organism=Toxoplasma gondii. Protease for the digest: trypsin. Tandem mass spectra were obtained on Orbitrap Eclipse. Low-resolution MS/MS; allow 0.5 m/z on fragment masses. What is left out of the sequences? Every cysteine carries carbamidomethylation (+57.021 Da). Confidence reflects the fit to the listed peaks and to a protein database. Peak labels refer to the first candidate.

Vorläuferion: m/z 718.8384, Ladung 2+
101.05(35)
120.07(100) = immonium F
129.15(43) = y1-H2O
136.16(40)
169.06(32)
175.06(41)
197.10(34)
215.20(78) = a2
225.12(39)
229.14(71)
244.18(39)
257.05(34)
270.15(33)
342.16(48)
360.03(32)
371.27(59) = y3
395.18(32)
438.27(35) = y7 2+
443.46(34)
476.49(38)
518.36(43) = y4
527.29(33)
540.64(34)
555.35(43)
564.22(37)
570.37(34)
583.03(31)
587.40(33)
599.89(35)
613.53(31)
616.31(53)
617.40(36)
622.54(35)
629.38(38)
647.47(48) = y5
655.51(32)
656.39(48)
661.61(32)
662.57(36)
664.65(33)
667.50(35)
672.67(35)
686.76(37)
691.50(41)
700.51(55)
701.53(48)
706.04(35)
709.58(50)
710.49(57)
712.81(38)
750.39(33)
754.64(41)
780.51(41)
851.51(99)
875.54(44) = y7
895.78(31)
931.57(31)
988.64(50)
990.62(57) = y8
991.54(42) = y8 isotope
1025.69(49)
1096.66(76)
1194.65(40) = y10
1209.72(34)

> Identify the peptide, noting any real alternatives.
{"ELGFDDIEFSHK": "98%"}

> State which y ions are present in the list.
y3, y4, y5, y7, y8 and y10.